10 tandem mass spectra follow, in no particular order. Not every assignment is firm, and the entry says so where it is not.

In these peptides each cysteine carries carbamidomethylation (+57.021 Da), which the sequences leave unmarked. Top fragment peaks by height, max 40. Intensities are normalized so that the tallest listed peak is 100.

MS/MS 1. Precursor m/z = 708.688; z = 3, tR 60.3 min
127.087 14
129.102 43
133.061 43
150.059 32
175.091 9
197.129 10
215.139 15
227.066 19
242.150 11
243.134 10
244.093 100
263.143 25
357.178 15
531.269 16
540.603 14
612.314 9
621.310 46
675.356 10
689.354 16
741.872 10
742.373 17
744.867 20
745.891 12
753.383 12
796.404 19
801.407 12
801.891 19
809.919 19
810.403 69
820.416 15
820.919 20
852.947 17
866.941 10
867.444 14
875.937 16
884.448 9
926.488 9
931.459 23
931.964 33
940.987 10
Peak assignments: 244.093 = b(2) | 810.403 = b(13)++ | 931.964 = b(15)++ isotope | 150.059 = y(1) | 263.143 = y(2) | 931.459 = b(15)++ | 820.919 = y(13)++ isotope | 801.891 = b(13)-NH3++ | 227.066 = b(2)-NH3 | 742.373 = b(6) | 875.937 = y(14)-NH3++ | 215.139 = int. IE-CO | 357.178 = b(3) | 820.416 = y(13)++ | 867.444 = b(14)++ isotope | 242.150 = int. QI | 940.987 = y(15)++ | 866.941 = b(14)++ | 741.872 = b(12)++ | 243.134 = int. IE | 926.488 = y(7) | 884.448 = y(14)++
Candidates: {"DQIQKEAEQQQRHIELM": 0.99}
Elemental formula: C88H146N28O31S
Calculated mass: 2123.0430 Da
Bond coverage: 10 of 16
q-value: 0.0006
Protein match: Eukaryotic translation initiation factor 4 gamma 3 isoform X1 (LOC113495640, A0A7E5VPR5)
Precursor neutral mass: 2123.042 Da

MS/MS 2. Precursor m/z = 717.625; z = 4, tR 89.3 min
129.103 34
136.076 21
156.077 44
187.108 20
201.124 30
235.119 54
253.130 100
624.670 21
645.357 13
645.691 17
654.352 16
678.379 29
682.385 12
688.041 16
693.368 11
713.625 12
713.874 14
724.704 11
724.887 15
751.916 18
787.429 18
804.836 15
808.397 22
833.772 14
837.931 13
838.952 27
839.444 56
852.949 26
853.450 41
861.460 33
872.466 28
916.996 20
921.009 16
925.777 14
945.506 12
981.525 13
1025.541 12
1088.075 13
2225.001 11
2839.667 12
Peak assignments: 253.130 = y(2) | 839.444 = b(26)+++ | 235.119 = y(2)-H2O | 156.077 = y(1) | 853.450 = b(17)++ isotope | 872.466 = b(27)+++ | 852.949 = b(17)++ | 808.397 = y(8) | 916.996 = b(18)++ | 187.108 = a(2) | 787.429 = b(16)++ | 751.916 = b(15)++ | 654.352 = b(20)+++ | 1088.075 = b(22)++ | 1025.541 = b(11)-H2O | 945.506 = b(19)++ | 693.368 = y(7)
Candidates: {"DVGLARTTTGARVFGAMKGAVDGGLNVPH": 0.90}
Elemental formula: C123H203N39O38S
Calculated mass: 2866.4872 Da
Bond coverage: 11 of 28
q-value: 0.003
Protein match: Large ribosomal subunit protein uL18 (LOC113492511, A0A7E5VBX4)
Precursor neutral mass: 2866.471 Da

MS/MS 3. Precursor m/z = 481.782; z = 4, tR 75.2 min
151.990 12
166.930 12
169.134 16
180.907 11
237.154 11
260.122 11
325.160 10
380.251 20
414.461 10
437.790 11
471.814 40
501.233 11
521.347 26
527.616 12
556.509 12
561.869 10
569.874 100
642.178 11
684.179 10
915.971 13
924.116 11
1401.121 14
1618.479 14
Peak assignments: 569.874 = y(10)++ | 471.814 = y(8)++ | 521.347 = y(9)++ | 380.251 = y(10)+++ | 501.233 = b(4)
Candidates: {"DQKEWVPVTKLGRLVR": 0.90}
Elemental formula: C87H146N26O23
Calculated mass: 1923.1054 Da
Bond coverage: 4 of 15
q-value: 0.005
Protein match: Small ribosomal subunit protein uS5 (LOC113507345, A0A7E5WYR8)
Precursor neutral mass: 1923.099 Da

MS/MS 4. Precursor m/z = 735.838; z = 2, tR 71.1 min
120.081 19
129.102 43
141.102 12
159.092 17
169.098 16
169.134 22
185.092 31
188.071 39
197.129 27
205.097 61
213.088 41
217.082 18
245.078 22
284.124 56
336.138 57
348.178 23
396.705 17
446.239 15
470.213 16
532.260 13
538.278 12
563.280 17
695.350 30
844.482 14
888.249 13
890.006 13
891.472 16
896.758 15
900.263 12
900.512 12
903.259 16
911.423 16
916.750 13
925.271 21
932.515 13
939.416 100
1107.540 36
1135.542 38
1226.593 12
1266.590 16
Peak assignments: 939.416 = b(8) | 205.097 = y(1) | 336.138 = y(2) | 1135.542 = b(10) | 1107.540 = a(10) | 695.350 = int. PERSPQ | 245.078 = b(2) | 217.082 = a(2) | 159.092 = immonium W | 470.213 = b(8)++ | 911.423 = a(8) | 1266.590 = b(11) | 532.260 = y(4) | 1226.593 = y(10)
Candidates: {"DEPERSPQPVMW": 0.90}
Elemental formula: C64H95N17O21S
Calculated mass: 1469.6609 Da
Bond coverage: 4 of 11
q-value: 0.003
Protein match: Uncharacterized abhydrolase domain-containing protein DDB_G0269086-like (LOC113499605, A0A7E5W617)
Precursor neutral mass: 1469.661 Da

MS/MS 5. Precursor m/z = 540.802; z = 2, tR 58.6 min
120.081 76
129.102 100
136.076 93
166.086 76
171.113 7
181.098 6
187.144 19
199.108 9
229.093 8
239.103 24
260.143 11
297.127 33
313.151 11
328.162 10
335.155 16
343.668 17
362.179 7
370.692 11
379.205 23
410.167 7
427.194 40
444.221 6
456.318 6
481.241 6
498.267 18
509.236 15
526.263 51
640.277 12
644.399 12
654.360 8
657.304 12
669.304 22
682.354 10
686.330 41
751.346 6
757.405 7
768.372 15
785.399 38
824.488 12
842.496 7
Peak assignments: 136.076 = immonium Y | 239.103 = y(2) | 187.144 = a(2) | 824.488 = b(8)-H2O | 644.399 = b(6) | 842.496 = b(8) | 456.318 = b(4)
Candidates: {"TLKLSTPTYG": 0.70}
Precursor neutral mass: 1079.589 Da

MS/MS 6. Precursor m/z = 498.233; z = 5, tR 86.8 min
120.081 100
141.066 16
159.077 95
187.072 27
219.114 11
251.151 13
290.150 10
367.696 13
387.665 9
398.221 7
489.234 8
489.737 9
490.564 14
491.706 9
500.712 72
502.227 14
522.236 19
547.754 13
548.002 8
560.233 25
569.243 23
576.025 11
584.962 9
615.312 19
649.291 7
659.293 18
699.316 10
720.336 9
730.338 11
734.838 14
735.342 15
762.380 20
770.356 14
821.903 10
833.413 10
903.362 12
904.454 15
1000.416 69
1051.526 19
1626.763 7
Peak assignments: 120.081 = immonium F | 159.077 = a(2) | 500.712 = y(8)++ | 1000.416 = y(8) | 187.072 = b(2) | 560.233 = y(9)-H2O++ | 569.243 = y(9)++ | 522.236 = y(4) | 659.293 = y(5) | 735.342 = y(12)++ isotope | 502.227 = int. N(deam)RTE | 770.356 = y(13)++ | 734.838 = y(12)++ | 251.151 = int. LH | 903.362 = y(7) | 219.114 = int. FA | 290.150 = int. FAA | 699.316 = y(11)++ | 387.665 = y(6)++ | 491.706 = y(8)-H2O++ | 398.221 = int. FLH
Candidates: {"DALN(deam)RTEFAAFLHPEDHSEMR": 0.80, "DALNRTEFAAFLHPEDHSEMR with an M+1 precursor": 0.05}
Deamidation and a 13C precursor both add about 1 Da.
Protein match: Reticulocalbin-3 (LOC113508566, A0A7E5X2Q6)
Precursor neutral mass: 2486.129 Da

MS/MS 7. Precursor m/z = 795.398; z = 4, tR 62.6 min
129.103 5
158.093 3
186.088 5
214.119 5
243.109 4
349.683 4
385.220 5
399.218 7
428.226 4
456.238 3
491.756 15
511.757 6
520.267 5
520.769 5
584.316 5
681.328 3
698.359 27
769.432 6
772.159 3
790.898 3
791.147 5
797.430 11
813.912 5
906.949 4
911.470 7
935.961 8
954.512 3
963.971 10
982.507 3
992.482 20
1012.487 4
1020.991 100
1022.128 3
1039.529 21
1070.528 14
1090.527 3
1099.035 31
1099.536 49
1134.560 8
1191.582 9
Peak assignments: 1020.991 = y(19)++ | 1099.536 = y(21)++ isotope | 1099.035 = y(21)++ | 698.359 = b(7) | 1039.529 = b(11) | 992.482 = y(18)++ | 491.756 = b(10)++ | 1070.528 = y(20)++ | 797.430 = b(8) | 963.971 = y(17)++ | 1191.582 = y(23)++ | 1134.560 = y(22)++ | 399.218 = b(8)++ | 911.470 = b(9) | 511.757 = b(11)-NH3++ | 769.432 = a(8) | 791.147 = precursor-NH3++++ | 186.088 = int. NA | 813.912 = y(14)++ | 214.119 = int. VN | 520.769 = b(11)++ isotope | 520.267 = b(11)++ | 584.316 = b(6) | 1012.487 = y(19)-NH3++ | 428.226 = b(4) | 349.683 = b(7)++ | 243.109 = int. NAG | 906.949 = y(15)++ | 456.238 = b(9)++ | 982.507 = b(10) | 790.898 = precursor-H2O++++ | 1090.527 = y(21)-NH3++ | 954.512 = a(10) | 158.093 = int. NA-CO | 681.328 = b(7)-NH3
Candidates: {"DRGVGVNVNAGVGGGGWGEEEERKPRPIGTE": 0.90}
Elemental formula: C133H212N44O47
Calculated mass: 3177.5552 Da
Bond coverage: 12 of 30
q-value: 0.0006
Protein match: Ankyrin repeat domain-containing protein 17 isoform X1 (LOC113496677, A0A7E5VUF2)
Precursor neutral mass: 3177.563 Da

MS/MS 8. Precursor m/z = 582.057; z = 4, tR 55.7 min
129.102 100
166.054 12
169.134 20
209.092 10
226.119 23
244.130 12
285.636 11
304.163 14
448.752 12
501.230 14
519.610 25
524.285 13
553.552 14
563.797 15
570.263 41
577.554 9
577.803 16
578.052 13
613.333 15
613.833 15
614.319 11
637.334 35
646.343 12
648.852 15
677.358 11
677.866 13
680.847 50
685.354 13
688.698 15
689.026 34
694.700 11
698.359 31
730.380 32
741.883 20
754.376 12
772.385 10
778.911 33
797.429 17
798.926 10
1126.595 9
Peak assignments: 570.263 = y(4) | 730.380 = b(6) | 698.359 = y(5) | 226.119 = b(2)-H2O | 741.883 = y(12)++ | 797.429 = y(6) | 577.803 = precursor-NH3++++ | 613.833 = y(10)++ isotope | 613.333 = y(10)++ | 563.797 = y(9)++ | 304.163 = y(2) | 501.230 = b(4) | 677.866 = y(11)++ isotope | 578.052 = precursor-NH3++++ isotope | 244.130 = b(2) | 448.752 = y(7)++ | 694.700 = y(17)+++ | 677.358 = y(11)++ | 285.636 = y(4)++ | 577.554 = precursor-H2O++++ | 1126.595 = y(9)
Candidates: {"DKQETKIEQVTEVVKHEER": 0.99}
Elemental formula: C98H165N29O36
Calculated mass: 2324.1972 Da
Bond coverage: 12 of 18
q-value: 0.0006
Protein match: Uncharacterized abhydrolase domain-containing protein DDB_G0269086-like (LOC113499605, A0A7E5W617)
Precursor neutral mass: 2324.199 Da

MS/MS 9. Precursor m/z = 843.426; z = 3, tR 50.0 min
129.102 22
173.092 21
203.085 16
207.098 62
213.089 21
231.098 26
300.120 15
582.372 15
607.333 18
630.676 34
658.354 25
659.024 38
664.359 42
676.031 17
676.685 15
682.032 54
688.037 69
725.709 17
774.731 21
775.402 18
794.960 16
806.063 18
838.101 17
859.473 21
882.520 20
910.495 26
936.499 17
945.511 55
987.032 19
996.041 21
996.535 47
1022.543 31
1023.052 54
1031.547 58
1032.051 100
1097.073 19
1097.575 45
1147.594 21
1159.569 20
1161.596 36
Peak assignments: 1032.051 = b(20)++ isotope | 207.098 = y(2) | 1031.547 = b(20)++ | 945.511 = b(18)++ | 1023.052 = b(20)-NH3++ | 996.535 = b(19)++ isotope | 1097.575 = b(21)++ isotope | 1161.596 = b(22)++ | 1022.543 = b(20)-H2O++ | 859.473 = b(16)++ | 996.041 = b(19)++ | 882.520 = b(9) | 1097.073 = b(21)++ | 987.032 = b(19)-H2O++ | 936.499 = b(18)-H2O++ | 582.372 = b(6)
Candidates: {"GRLAALGKDKGKYTEETATAMETS": 0.90}
Elemental formula: C106H178N30O39S
Calculated mass: 2527.2588 Da
Bond coverage: 8 of 23
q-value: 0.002
Protein match: 60S ribosomal protein L26 (LOC113505833, A0A7E5WUF4)
Precursor neutral mass: 2527.256 Da

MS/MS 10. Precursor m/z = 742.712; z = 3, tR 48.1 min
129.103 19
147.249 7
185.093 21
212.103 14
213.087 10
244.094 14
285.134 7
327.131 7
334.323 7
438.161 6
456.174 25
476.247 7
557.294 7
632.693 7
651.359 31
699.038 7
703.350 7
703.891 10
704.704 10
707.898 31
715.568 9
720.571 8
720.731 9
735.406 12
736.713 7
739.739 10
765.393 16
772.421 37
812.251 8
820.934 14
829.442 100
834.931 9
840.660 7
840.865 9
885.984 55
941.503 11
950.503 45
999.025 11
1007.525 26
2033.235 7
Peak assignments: 829.442 = y(14)++ | 885.984 = y(15)++ | 950.503 = y(16)++ | 772.421 = y(13)++ | 707.898 = y(12)++ | 651.359 = y(11)++ | 1007.525 = y(17)++ | 456.174 = b(4) | 185.093 = a(2) | 129.103 = y(1)-H2O | 244.094 = int. NE | 820.934 = y(14)-NH3++ | 212.103 = int. PN | 941.503 = y(16)-H2O++ | 213.087 = b(2) | 327.131 = b(3) | 736.713 = precursor-H2O+++ | 438.161 = b(4)-H2O
Candidates: {"DPNEINEIANTNSRQNIRK": 0.90}
Elemental formula: C90H152N32O34
Calculated mass: 2225.1149 Da
Bond coverage: 7 of 18
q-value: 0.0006
Protein match: Ribosomal protein L19 (LOC113496638, A0A7E5VTX2)
Precursor neutral mass: 2225.114 Da

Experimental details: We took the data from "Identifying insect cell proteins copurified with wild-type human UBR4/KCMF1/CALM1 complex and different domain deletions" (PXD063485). The sample is from Trichoplusia ni. Sample details: strain: High Five cells; material: purified recombinant human UBR4/KCMF1/CALM1 complex with copurified insect proteins; extract: HisTrap affinity and size-exclusion purification. Digestion enzyme: Asp-N. MS2 spectra: HCD, acquired on Orbitrap Exploris 480.